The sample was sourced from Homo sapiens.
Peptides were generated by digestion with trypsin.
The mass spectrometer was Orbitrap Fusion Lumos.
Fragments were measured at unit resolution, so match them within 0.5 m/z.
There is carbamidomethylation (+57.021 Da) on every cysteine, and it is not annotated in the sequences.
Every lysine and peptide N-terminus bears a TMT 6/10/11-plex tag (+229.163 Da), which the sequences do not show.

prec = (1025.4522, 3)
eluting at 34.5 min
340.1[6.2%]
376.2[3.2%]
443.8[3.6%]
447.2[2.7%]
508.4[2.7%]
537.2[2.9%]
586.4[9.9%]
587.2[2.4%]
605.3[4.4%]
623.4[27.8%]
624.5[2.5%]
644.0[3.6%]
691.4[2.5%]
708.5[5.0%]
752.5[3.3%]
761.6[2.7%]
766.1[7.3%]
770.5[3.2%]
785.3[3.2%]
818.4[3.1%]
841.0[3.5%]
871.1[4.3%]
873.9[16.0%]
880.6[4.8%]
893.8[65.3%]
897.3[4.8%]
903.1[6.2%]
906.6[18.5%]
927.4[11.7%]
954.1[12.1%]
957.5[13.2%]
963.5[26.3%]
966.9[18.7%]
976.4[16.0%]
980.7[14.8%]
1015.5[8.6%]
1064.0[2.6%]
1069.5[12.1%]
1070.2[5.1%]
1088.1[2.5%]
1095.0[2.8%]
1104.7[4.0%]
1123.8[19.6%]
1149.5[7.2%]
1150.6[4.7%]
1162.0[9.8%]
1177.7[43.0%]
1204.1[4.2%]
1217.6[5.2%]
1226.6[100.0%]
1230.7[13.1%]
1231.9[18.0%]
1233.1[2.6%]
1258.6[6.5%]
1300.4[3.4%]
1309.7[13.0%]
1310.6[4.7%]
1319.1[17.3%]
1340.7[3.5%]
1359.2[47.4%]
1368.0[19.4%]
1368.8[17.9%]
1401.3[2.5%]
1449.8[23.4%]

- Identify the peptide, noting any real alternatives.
  KSVIEGVDEDS(+79.97)DIS(+79.97)DDEPSVYSA - 99%

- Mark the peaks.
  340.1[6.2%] y3
376.2[3.2%] ?
443.8[3.6%] b4^2
447.2[2.7%] ?
508.4[2.7%] ?
537.2[2.9%] ?
586.4[9.9%] b7^2
587.2[2.4%] ?
605.3[4.4%] y6-H2O
623.4[27.8%] y6
624.5[2.5%] y6 13C
644.0[3.6%] b8^2
691.4[2.5%] ?
708.5[5.0%] b9^2
752.5[3.3%] y7
761.6[2.7%] ?
766.1[7.3%] b10^2
770.5[3.2%] ?
785.3[3.2%] ?
818.4[3.1%] ?
841.0[3.5%] ?
871.1[4.3%] ?
873.9[16.0%] ?
880.6[4.8%] ?
893.8[65.3%] ?
897.3[4.8%] ?
903.1[6.2%] ?
906.6[18.5%] ?
927.4[11.7%] ?
954.1[12.1%] ?
957.5[13.2%] ?
963.5[26.3%] b13^2
966.9[18.7%] ?
976.4[16.0%] ?
980.7[14.8%] ?
1015.5[8.6%] b5
1064.0[2.6%] ?
1069.5[12.1%] ?
1070.2[5.1%] ?
1088.1[2.5%] ?
1095.0[2.8%] ?
1104.7[4.0%] b15^2
1123.8[19.6%] ?
1149.5[7.2%] y10
1150.6[4.7%] y10 13C
1162.0[9.8%] b16^2
1177.7[43.0%] b17-H3PO4^2
1204.1[4.2%] ?
1217.6[5.2%] ?
1226.6[100.0%] b17^2
1230.7[13.1%] ?
1231.9[18.0%] ?
1233.1[2.6%] ?
1258.6[6.5%] ?
1300.4[3.4%] ?
1309.7[13.0%] b19-H2O^2
1310.6[4.7%] ?
1319.1[17.3%] ?
1340.7[3.5%] ?
1359.2[47.4%] b20-H2O^2
1368.0[19.4%] b20^2
1368.8[17.9%] ?
1401.3[2.5%] ?
1449.8[23.4%] b21^2

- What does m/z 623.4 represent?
  Assignment for m/z 623.4: y6, i.e. the last 6 residues (PSVYSA), charge 1+.

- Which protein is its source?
  Lysosomal cobalamin transport escort protein LMBD1 (LMBRD1, Q9NUN5), residues 518 to 540.

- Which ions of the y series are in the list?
  y3, y6, y7 and y10.

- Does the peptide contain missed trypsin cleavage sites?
  Total missed: 1 (after K1).